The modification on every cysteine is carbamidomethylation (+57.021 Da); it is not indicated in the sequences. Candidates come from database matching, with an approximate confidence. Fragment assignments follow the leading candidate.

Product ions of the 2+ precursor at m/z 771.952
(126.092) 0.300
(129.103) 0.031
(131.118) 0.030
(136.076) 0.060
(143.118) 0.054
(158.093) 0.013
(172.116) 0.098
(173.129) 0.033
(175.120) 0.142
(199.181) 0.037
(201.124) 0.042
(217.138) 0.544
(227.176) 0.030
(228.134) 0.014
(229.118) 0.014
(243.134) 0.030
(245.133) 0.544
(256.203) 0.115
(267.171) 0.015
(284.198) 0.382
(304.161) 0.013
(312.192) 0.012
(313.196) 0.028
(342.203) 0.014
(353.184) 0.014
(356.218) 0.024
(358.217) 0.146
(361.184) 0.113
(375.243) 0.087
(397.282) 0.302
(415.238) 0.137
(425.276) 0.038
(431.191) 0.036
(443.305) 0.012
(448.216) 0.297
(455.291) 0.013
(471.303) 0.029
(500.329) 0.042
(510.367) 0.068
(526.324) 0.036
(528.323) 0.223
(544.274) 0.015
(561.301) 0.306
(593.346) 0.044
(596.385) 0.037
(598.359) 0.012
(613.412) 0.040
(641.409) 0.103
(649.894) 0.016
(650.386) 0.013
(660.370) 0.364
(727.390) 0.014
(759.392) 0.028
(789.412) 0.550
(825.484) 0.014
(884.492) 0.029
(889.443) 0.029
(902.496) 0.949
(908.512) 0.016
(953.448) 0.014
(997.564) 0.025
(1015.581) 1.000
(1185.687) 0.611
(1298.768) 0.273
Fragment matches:
ion	m/z
y1+ +R	175.12
y2+ +E	304.16
y3+ +G	361.18
y4+ +S	448.22
y5+ +L	561.30
y6+ +V	660.37
y7+ +E	789.41
y8+ +L	902.50
y9+ +L	1015.58
y10+ +K(+42.01)	1185.69
y10++	593.35
y11+ +I	1298.77
y11++	649.89
b2+ +ML	245.13
b3+ +I	358.22
b4+ +K(+42.01)	528.32
b5+ +L	641.41
y1-NH3+	158.09
y4-NH3+	431.19
y5-NH3+	544.27
y8-H2O+	884.49
y9-H2O+	997.56
a2+	217.14
a4+	500.33
a5+	613.41
LS-CO internal	173.13
LI-CO internal	199.18
LS internal	201.12
LI internal	227.18
EV internal	229.12
LE internal	243.13
IK(+42.01)-CO internal	256.20
IK(+42.01) internal	284.20
LEV internal	342.20
LLE internal	356.22
LIK(+42.01) internal	397.28
LLEV internal	455.29
LIK(+42.01)L internal	510.37
K(+42.01)LLE internal	526.32
immonium K(ac)-NH3	126.09
immonium K(ac)	143.12
First choice: MLIK(+42.01)LLEVLSGER (highly likely)
Modifications: acetylation on K4; Cleavages seen: 11 of 12; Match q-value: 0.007; Protein: Spectrin beta chain, non-erythrocytic 1 (SPTBN1, Q01082); Measured neutral mass: 1541.889 Da

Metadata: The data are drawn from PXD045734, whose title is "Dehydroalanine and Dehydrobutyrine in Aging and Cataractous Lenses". Sample organism: Homo sapiens. Recorded for this sample: material: lens fiber cells; extract: urea-insoluble fraction; lens region: outer nucleus. Proteins were cut into peptides with trypsin. Instrument = Q Exactive; fragmentation = HCD.